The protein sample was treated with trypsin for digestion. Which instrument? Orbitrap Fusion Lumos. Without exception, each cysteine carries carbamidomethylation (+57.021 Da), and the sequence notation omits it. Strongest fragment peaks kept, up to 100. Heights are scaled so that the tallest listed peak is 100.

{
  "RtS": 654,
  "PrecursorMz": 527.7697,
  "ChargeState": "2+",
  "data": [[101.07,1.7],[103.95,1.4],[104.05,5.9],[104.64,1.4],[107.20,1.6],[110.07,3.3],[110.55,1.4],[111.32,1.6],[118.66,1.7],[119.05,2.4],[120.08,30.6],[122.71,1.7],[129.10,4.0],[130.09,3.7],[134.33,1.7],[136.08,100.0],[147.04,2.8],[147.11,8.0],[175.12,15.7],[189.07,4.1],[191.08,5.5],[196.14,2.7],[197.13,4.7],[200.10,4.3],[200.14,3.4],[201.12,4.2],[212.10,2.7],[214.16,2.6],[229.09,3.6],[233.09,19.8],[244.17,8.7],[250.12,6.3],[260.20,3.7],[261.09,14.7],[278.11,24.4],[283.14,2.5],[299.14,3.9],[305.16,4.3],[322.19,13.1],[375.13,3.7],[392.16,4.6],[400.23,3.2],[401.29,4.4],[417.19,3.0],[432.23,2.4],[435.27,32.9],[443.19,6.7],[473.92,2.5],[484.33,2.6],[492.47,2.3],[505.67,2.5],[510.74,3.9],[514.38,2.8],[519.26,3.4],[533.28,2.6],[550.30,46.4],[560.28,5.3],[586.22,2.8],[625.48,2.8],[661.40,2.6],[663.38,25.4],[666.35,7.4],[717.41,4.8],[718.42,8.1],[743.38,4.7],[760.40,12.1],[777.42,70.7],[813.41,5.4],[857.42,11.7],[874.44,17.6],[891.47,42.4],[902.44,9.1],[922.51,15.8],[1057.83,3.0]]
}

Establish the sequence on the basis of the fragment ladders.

Charge 2+ and m/z 527.7697 put the neutral mass of the precursor at 1053.525 Da.

The y series is read from the C-terminus and starts from water plus a proton (19.018):
y1 175.12: +156.10 = R
y2 322.19: +147.07 = F
y3 435.27: +113.08 = L/I
y4 550.30: +115.03 = D
y5 663.38: +113.08 = L/I
y6 777.42: +114.04 = N
y7 891.47: +114.05 = N
Remainder from the last y ion to MH+: 163.06 = Y

The b ions, taken from the N-terminus, build up from a proton (1.007):
b2 278.11: +277.10 = a gap that could be N + Y
b3 392.16: +114.05 = N

It matches YNNLDLFR, which is 1053.524 Da by calculation. Telling L from I takes more than these masses.

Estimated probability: 99%
Fragment annotation:
120.08	F immonium
136.08	Y immonium
175.12	y1
229.09	internal-NN
250.12	a2
261.09	b2-NH3
278.11	b2
305.16	y2-NH3
322.19	y2
375.13	b3-NH3
392.16	b3
435.27	y3
533.28	y4-NH3
550.30	y4
663.38	y5
760.40	y6-NH3
777.42	y6
874.44	y7-NH3
891.47	y7